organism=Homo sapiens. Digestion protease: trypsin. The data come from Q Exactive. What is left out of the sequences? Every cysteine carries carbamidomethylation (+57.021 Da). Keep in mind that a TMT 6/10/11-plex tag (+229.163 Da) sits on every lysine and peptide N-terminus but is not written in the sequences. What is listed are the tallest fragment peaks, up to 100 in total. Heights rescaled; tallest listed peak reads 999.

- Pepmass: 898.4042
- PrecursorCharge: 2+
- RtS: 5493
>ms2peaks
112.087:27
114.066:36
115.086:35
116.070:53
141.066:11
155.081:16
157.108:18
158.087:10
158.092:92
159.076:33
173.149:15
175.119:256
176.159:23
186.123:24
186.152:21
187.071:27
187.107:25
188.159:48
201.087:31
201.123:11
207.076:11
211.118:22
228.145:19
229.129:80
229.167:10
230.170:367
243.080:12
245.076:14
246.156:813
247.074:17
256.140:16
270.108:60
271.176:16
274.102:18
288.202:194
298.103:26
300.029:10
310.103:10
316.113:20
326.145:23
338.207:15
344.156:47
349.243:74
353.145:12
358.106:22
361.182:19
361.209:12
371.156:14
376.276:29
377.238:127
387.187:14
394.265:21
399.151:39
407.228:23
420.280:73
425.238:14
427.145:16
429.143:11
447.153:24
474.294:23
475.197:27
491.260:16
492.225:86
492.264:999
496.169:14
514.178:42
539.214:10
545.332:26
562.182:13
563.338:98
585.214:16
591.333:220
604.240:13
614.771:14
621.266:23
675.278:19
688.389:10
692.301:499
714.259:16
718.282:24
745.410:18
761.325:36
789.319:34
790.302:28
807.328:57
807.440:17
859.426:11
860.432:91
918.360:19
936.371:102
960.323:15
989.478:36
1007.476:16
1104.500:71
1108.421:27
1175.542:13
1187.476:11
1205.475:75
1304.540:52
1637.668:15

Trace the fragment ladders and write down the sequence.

From precursor m/z 898.4042 and charge 2+, the neutral mass comes to 1794.794 Da.

y series from the C-terminal end, starting value H2O + H+ (19.018):
y1 175.119: +156.101 = R
y2 246.156: +71.037 = A
y3 361.182: +115.026 = D
y4 492.225: +131.043 = M
y5 621.266: +129.041 = E
y6 692.301: +71.035 = A
y7 807.328: +115.027 = a mass that would fit D
y8 936.371: +129.043 = E
y10 1108.421: +172.050 = maybe D + G; order not shown
y11 1205.475: +97.054 = P
y12 1304.540: +99.065 = V
MH+ exceeds the last y ion by 491.26, corresponding to maybe D + F, or M + M, after taking off the terminal +229.16; order not shown

b series from the N-terminal end, starting value H+ (1.007):
b1 377.238: +376.231 = F with the terminal +229.16
b2 492.264: +115.026 = D
b3 591.333: +99.069 = V
b4 688.389: +97.056 = P
b5 745.410: +57.021 = G
b6 860.432: +115.022 = D
b7 989.478: +129.046 = E
b8 1104.500: +115.022 = a mass that would fit D
b9 1175.542: +71.042 = A

These singly charged ions give only part of the sequence: FDVPGDE<115.022>AEMDAR.

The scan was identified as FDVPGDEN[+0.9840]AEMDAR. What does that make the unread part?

Gap 115.022 -> N[+0.9840] (115.027)
Its calculated mass is 1794.793 Da, and the precursor gives 1794.794.

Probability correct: 99%
Matched peaks:
| m/z | ion |
|---|---|
| 112.087 | immonium R-NH3 |
| 155.081 | int PG |
| 157.108 | y1-H2O |
| 158.092 | y1-NH3 |
| 159.076 | int N[+0.9840]A-CO |
| 175.119 | y1 |
| 187.071 | int N[+0.9840]A |
| 201.087 | int AE |
| 228.145 | y2-H2O |
| 229.129 | y2-NH3 |
| 230.170 | tag ion |
| 245.076 | int DE |
| 246.156 | y2 |
| 247.074 | int MD |
| 270.108 | int PGD |
| 298.103 | int EN[+0.9840]A-H2O |
| 316.113 | int EN[+0.9840]A |
| 344.156 | y3-NH3 |
| 349.243 | a1 |
| 361.182 | y3 |
| 377.238 | b1 |
| 399.151 | int PGDE |
| 447.153 | int N[+0.9840]AEM |
| 475.197 | y4-NH3 |
| 492.225 | y4 |
| 492.264 | b2 |
| 514.178 | int PGDEN[+0.9840] |
| 563.338 | a3 |
| 585.214 | int PGDEN[+0.9840]A |
| 591.333 | b3 |
| 604.240 | y5-NH3 |
| 621.266 | y5 |
| 675.278 | y6-NH3 |
| 688.389 | b4 |
| 692.301 | y6 |
| 745.410 | b5 |
| 789.319 | y7-H2O |
| 790.302 | y7-NH3 |
| 807.328 | y7 |
| 860.432 | b6 |
| 918.360 | y8-H2O |
| 936.371 | y8 |
| 989.478 | b7 |
| 1104.500 | b8 |
| 1108.421 | y10 |
| 1175.542 | b9 |
| 1205.475 | y11 |
| 1304.540 | y12 |